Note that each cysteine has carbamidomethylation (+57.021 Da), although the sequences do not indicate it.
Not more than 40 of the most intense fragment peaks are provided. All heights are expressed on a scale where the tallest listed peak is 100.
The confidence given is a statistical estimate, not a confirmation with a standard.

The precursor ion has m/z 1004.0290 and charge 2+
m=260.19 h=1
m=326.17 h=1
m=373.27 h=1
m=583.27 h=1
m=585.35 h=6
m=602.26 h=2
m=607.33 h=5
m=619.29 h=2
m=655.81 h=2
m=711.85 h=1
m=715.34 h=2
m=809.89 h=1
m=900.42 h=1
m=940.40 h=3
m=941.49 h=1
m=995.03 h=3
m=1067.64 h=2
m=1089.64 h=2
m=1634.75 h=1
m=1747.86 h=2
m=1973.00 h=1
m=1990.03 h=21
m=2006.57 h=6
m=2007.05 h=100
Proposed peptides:
1. QFQSQLADLQQLPDILK with a sodium ion in place of a proton (+21.982 Da) (unlocalised) | 0.40
Neutral mass: 2006.043 Da
Peak assignments: 260.19 y2; 373.27 y3; 585.35 y5; 602.26 b5-NH3; 619.29 b5; 715.34 b6-NH3; 940.40 b8; 995.03 prec-H2O++; 1067.64 y9; 1634.75 b14; 1747.86 b15

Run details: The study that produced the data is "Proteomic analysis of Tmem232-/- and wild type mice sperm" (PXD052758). Material from Mus musculus was analysed. Sample details: material: sperm from caudal epididymis; time: 8 weeks old; multiplexed genotypes: Tmem232 knockout and wild type. The digestion used trypsin. Which instrument? timsTOF Pro. Peaks come from MaxQuant's processed lists, in which most multiply charged fragments are given as 1+.